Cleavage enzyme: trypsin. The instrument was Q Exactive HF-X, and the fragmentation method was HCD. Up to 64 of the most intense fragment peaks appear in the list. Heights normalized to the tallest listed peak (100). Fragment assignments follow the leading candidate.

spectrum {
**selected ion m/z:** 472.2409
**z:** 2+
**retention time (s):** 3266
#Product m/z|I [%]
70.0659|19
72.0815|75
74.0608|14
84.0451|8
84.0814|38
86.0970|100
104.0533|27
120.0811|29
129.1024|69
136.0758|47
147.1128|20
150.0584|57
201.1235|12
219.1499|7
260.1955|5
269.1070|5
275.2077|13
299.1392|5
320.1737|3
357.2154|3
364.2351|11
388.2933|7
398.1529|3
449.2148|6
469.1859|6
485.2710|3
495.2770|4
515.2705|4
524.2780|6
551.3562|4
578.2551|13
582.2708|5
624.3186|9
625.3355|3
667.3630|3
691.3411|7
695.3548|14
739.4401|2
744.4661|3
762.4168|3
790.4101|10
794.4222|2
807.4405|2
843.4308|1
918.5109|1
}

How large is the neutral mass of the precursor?
Mass (neutral) 942.467 Da, computed as (m/z − 1.00728) × 2.

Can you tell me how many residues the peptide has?
8 residues long.

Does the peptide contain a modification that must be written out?
None to report.

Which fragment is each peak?
150.0584 y1, 364.2351 b3, 495.2770 b4, 624.3186 b5, 695.3548 b6, 794.4222 b7, 667.3630 a6, 269.1070 int HM, 398.1529 int HME, 469.1859 int HMEA, 72.0815 imm V, 84.0451 imm E-H2O, 86.0970 imm L/I, 104.0533 imm M

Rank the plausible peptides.
ILHMEAVM
How sure: very strong, 99%

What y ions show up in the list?
y1.

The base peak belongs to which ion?
m/z: 86.0970 | Ion: imm L/I | Description: the immonium ion of leucine or isoleucine